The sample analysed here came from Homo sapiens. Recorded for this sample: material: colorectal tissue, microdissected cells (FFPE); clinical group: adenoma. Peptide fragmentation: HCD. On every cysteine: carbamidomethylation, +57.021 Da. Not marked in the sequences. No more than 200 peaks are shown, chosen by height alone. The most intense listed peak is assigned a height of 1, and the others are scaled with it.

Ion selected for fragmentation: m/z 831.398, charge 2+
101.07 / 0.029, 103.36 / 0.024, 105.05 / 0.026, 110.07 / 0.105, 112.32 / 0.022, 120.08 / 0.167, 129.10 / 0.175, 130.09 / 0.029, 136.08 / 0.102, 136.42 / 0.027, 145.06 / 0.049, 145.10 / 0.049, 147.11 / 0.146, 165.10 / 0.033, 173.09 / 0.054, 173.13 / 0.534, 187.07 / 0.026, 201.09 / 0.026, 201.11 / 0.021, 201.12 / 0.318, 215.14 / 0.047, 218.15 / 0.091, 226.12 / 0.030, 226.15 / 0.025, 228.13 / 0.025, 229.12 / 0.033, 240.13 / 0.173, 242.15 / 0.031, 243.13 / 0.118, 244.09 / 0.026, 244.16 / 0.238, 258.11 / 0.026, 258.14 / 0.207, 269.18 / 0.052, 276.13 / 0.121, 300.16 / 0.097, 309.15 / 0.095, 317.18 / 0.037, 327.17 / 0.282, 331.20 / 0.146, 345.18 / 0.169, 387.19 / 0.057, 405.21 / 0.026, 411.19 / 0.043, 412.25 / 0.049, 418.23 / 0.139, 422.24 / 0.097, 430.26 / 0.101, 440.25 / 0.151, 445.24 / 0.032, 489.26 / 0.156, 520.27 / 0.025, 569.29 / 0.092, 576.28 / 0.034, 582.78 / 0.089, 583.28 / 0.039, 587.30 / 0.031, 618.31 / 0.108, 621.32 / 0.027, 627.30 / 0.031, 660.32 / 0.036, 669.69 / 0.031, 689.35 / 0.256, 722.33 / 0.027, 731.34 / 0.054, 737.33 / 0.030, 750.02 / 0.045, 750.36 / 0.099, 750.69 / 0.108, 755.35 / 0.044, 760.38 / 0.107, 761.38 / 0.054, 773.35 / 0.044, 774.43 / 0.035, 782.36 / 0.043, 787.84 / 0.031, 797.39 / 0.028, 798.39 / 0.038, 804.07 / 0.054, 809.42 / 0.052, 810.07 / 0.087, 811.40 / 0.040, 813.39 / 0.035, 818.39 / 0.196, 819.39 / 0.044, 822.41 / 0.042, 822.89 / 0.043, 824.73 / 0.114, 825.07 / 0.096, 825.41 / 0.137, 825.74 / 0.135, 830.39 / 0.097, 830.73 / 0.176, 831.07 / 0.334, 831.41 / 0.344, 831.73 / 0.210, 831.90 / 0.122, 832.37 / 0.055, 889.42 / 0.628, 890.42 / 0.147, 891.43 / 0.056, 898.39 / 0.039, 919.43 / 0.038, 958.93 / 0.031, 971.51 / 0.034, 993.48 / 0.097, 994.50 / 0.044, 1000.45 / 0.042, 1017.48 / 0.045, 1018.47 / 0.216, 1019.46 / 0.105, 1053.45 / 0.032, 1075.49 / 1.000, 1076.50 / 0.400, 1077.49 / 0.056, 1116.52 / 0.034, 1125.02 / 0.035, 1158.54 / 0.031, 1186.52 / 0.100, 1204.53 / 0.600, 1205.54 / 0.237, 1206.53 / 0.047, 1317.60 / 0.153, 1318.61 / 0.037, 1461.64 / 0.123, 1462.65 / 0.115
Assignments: y(1)-H2O at 129.10 | y(1)-NH3 at 130.09 | GS internal at 145.06 | y(1) at 147.11 | EA-CO internal at 173.09 | a(2) at 173.13 | EG internal at 187.07 | EA internal at 201.09 | b(2) at 201.12 | LE-CO internal at 215.14 | y(2)-H2O at 226.15 | b(3)-H2O at 240.13 | LE internal at 243.13 | y(2) at 244.16 | GEA internal at 258.11 | b(3) at 258.14 | LEG internal at 300.16 | a(4) at 317.18 | b(4)-H2O at 327.17 | y(3) at 331.20 | b(4) at 345.18 | GSLE internal at 387.19 | y(4) at 418.23 | b(5)-H2O at 440.25 | y(5) at 489.26 | b(6)-H2O at 569.29 | b(6) at 587.30 | y(6) at 618.31 | y(7) at 689.35 | y(15)-H2O^2+ at 722.33 | y(15)^2+ at 731.34 | b(8)-H2O at 755.35 | y(8) at 818.39 | y(8) iso1 at 819.39 | precursor-NH3^2+ at 822.89 | y(9) at 889.42 | y(10)-H2O at 1000.45 | y(10) at 1018.47 | y(11) at 1075.49 | y(11) iso1 at 1076.50 | y(12)-H2O at 1186.52 | y(12) at 1204.53 | y(12) iso1 at 1205.54 | y(13) at 1317.60 | y(13) iso1 at 1318.61
Peptide call: SLGSLEGEAEAEASSPK
ID confidence: confident
Formula: C68H112N18O30
Monoisotopic mass: 1660.7792 Da
Source protein: Neuroblast differentiation-associated protein AHNAK (AHNAK, Q09666)
Protein's organism: Homo sapiens
Order not shown by the fragments: S1-L2